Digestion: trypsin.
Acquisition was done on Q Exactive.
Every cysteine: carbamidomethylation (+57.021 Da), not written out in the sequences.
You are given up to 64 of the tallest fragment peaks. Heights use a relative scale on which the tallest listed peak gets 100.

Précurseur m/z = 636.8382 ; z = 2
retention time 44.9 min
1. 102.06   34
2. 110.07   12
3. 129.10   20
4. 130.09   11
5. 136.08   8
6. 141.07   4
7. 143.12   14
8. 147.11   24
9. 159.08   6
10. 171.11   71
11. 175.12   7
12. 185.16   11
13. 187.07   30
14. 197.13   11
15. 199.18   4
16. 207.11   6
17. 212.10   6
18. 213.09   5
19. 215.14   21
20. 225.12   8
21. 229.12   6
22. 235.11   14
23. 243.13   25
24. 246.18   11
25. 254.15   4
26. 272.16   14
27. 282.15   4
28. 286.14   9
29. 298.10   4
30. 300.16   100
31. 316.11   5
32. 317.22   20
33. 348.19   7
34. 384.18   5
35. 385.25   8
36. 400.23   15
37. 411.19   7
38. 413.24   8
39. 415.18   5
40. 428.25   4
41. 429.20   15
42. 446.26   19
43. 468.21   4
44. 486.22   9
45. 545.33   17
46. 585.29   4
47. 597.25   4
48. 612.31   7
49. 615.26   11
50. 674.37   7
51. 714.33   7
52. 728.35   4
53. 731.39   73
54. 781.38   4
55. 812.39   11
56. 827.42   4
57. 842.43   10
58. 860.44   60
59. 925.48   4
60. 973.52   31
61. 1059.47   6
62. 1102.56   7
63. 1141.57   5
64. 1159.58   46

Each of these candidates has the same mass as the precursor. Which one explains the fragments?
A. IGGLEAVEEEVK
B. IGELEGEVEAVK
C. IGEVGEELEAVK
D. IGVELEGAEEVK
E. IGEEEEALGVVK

(B)
Matches among the b and y ions: 5 for A, 16 for B, 12 for C, 5 for D and 8 for E.

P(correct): 99%
Identified fragments: immonium E at 102.06, y1-H2O at 129.10, y1-NH3 at 130.09, a2 at 143.12, y1 at 147.11, int. GE-CO at 159.08, b2 at 171.11, int. GE at 187.07, int. EL-CO at 215.14, int. EL-H2O at 225.12, int. EV at 229.12, int. EL at 243.13, y2 at 246.18, a3 at 272.16, b3-H2O at 282.15, int. GEV at 286.14, int. EGE-H2O at 298.10, b3 at 300.16, int. EGE at 316.11, y3 at 317.22, a4 at 385.25, b4 at 413.24, int. EGEV at 415.18, y4-H2O at 428.25, int. GELE at 429.20, y4 at 446.26, y5 at 545.33, y6 at 674.37, b7 at 728.35, y7 at 731.39, b8 at 827.42, y8-H2O at 842.43, y8 at 860.44, y9 at 973.52, y10 at 1102.56, y11-H2O at 1141.57, y11 at 1159.58